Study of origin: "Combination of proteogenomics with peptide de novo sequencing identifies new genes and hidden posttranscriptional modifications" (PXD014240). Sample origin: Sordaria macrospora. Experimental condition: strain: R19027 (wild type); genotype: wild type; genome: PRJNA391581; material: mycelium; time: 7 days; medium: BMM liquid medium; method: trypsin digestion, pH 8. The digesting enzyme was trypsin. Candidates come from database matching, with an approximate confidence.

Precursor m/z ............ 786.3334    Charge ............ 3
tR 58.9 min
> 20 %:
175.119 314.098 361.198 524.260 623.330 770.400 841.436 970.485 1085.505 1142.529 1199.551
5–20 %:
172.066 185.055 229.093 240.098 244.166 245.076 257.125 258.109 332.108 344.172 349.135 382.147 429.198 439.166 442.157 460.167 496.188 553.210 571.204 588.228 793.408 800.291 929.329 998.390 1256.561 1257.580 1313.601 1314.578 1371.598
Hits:
1) DSEQQGGGGGGGGGGGGDEAFVYWR (0.99)
Elemental formula: C98H137N31O38
Mass error: +1.8 ppm
Bond coverage: 15 of 24
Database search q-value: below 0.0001
Protein match: ESCRT-II complex subunit VPS25 (SMACR_06323, A0A8S9A217)
Residues whose order the peaks leave open: D1-E3
Annotated peaks: y1 (175.119), b2-18 (185.055), int. GGGG (229.093), int. EQ-18 (240.098), int. DE (245.076), int. QQ (257.125), int. EQ (258.109), b3-18 (314.098), b3 (332.108), y2-17 (344.172), y2 (361.198), b4-18 (442.157), b4 (460.167), y3 (524.260), b5-17 (571.204), b5 (588.228), y4 (623.330), y5 (770.400), y6 (841.436), y7 (970.485), y8 (1085.505), y9 (1142.529), y10 (1199.551), y11 (1256.561), y12 (1313.601)